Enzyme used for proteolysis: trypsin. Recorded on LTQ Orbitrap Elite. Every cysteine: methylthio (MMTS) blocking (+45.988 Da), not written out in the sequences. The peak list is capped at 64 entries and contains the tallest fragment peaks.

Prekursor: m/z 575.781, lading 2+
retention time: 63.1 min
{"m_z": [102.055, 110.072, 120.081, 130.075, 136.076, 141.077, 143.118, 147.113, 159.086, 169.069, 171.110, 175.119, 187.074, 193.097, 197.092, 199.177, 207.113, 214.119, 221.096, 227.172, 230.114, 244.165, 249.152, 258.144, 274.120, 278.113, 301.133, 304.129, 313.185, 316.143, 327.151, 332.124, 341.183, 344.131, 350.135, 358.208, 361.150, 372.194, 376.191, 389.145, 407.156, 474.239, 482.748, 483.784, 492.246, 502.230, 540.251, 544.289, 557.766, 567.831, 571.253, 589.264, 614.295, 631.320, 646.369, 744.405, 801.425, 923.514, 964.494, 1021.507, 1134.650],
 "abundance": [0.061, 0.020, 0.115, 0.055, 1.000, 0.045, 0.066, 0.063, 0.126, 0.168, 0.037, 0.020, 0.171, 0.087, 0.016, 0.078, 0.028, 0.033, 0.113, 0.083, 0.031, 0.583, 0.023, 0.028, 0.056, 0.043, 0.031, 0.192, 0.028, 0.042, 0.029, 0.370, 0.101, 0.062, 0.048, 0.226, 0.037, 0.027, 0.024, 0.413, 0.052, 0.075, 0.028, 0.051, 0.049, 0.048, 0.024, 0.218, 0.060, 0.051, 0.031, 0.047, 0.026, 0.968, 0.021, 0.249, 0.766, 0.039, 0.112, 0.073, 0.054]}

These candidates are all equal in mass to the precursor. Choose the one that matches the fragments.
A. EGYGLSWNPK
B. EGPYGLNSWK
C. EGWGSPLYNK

A
Matched b and y fragment ions: 13 for A, 5 for B and 5 for C.

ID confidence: 0.99
Peaks accounted for:
y1 147.113
y2 244.165
y3 358.208
y4 544.289
y5 631.320
y6 744.405
y7 801.425
y8 964.494
y8^2+ 482.748
y9 1021.507
b2 187.074
b3 350.135
b4 407.156
y3-17 341.183
y5-17 614.295
y8-17^2+ 474.239
b3-18 332.124
b4-18 389.145
b5-18 502.230
b6-18 589.264
a1 102.055
int. GLS 258.144
int. SW 274.120
int. GYG 278.113
imm. Y 136.076